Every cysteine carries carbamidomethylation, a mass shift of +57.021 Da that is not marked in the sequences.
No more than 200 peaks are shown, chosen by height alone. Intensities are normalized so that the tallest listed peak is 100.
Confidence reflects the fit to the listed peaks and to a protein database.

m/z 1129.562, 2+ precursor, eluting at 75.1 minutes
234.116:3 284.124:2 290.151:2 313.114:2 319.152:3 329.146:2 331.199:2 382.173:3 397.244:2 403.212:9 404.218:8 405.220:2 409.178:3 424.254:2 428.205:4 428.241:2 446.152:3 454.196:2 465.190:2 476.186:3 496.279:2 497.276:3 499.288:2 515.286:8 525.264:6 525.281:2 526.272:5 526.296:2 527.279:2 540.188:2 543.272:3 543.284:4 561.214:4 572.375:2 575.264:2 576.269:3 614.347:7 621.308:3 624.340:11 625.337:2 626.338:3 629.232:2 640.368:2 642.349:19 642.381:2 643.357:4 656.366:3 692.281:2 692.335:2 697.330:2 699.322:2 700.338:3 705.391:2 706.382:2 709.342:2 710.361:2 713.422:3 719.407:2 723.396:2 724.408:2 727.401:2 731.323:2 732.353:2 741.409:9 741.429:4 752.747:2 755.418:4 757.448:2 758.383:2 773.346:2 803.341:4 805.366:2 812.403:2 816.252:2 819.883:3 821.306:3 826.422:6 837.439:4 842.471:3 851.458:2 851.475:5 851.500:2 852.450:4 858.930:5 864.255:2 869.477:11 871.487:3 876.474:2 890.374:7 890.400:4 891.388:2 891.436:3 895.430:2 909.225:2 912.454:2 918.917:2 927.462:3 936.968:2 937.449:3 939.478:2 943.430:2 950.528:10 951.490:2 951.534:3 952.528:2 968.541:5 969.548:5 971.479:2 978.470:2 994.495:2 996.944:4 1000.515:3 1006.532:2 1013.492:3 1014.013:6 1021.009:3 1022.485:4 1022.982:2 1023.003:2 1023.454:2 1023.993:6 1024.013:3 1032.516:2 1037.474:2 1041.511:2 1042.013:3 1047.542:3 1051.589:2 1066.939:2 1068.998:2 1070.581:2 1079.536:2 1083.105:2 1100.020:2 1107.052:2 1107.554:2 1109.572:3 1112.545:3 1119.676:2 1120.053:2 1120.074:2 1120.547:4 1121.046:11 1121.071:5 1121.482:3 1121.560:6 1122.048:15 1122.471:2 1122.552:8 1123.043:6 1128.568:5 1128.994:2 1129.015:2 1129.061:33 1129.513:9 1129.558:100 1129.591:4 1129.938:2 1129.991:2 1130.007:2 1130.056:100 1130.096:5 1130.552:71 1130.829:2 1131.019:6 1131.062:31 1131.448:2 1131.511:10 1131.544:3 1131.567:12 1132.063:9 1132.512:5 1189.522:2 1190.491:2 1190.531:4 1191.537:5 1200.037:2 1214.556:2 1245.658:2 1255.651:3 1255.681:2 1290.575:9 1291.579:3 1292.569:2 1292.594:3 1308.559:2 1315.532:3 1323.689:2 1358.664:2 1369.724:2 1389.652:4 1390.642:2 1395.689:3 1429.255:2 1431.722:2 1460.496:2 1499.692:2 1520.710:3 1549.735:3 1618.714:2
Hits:
* TIGDGVVVQVTGELSNNGDPMR (fairly high, 90%)
PTMs: none | Formula: C93H156N28O35S | Theoretical neutral mass: 2257.1009 Da | Explained intensity: 30% | Backbone bonds with an ion: 12 of 21 | Observed mass: 2257.109 Da | Specificity: one end was not made by the enzyme
Ion assignments:
- 329.146: internal-GDGV
- 403.212: y3
- 515.286: a6
- 525.264: b6-H2O
- 526.272: b6-H2O iso1
- 527.279: b6-H2O iso2
- 543.272: b6
- 575.264: y5
- 614.347: a7
- 624.340: b7-H2O
- 642.349: b7
- 643.357: b7 iso1
- 713.422: a8
- 723.396: b8-H2O
- 741.409: b8
- 803.341: y7
- 851.475: b9-H2O
- 852.450: b9-NH3
- 869.477: b9
- 890.374: y8
- 927.462: y18-H2O++
- 950.528: b10-H2O
- 951.534: b10-H2O iso1
- 968.541: b10
- 969.548: b10 iso1
- 1013.492: y20-H2O++
- 1022.485: y20++
- 1022.982: y20++ iso1
- 1051.589: b11-H2O
- 1109.572: b12-NH3
- 1120.547: precursor-H2O++
- 1121.046: precursor-NH3++
- 1129.558: precursor++
- 1189.522: y11
- 1255.651: b13
- 1290.575: y12
- 1291.579: y12 iso1
- 1389.652: y13
- 1499.692: y14-H2O

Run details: Taxon: Adineta vaga. The sample: material: whole animal soluble protein extract. The protease used was trypsin. Tandem mass spectra were obtained on timsTOF Pro.